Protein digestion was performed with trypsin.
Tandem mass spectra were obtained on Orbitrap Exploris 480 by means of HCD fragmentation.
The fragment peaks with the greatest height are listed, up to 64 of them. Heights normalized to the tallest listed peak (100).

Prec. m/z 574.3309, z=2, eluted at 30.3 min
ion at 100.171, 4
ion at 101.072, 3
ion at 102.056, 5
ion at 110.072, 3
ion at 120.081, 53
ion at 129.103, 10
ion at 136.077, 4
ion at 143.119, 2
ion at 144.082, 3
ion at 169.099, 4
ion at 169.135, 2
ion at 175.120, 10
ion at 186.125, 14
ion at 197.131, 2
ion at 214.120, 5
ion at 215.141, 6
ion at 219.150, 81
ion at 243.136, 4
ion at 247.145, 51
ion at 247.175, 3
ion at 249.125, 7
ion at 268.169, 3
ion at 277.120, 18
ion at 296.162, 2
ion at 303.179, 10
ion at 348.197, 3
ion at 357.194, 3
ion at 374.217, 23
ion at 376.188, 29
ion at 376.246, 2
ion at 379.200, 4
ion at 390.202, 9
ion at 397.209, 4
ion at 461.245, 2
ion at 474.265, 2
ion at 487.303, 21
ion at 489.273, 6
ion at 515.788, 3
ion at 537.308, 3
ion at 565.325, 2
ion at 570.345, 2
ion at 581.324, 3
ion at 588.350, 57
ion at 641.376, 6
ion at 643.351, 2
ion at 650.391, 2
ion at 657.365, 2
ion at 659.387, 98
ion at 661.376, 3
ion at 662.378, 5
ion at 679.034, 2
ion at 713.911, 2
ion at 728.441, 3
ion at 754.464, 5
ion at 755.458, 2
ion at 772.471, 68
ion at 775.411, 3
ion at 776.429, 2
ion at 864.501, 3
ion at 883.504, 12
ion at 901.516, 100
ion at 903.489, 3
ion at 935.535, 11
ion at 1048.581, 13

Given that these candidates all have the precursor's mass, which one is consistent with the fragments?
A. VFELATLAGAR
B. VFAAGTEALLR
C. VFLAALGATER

Chosen: A (VFELATLAGAR).

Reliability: firm, 99%
Peak identities: imm. E (102.056) | imm. F (120.081) | y1+ (175.120) | int TL-H2O (197.131) | int TL (215.141) | a2+ (219.150) | int EL (243.136) | b2+ (247.145) | int FE-CO (249.125) | int FE (277.120) | y3+ (303.179) | a3+ (348.197) | y4-NH3+ (357.194) | y4+ (374.217) | b3+ (376.188) | int FEL (390.202) | int FELA (461.245) | y5+ (487.303) | b4+ (489.273) | y10-H2O++ (515.788) | parent-H2O++ (565.325) | y6-H2O+ (570.345) | y6+ (588.350) | y7-H2O+ (641.376) | b6-H2O+ (643.351) | y7+ (659.387) | y8-H2O+ (754.464) | y8+ (772.471) | y9-H2O+ (883.504) | y9+ (901.516) | y10+ (1048.581)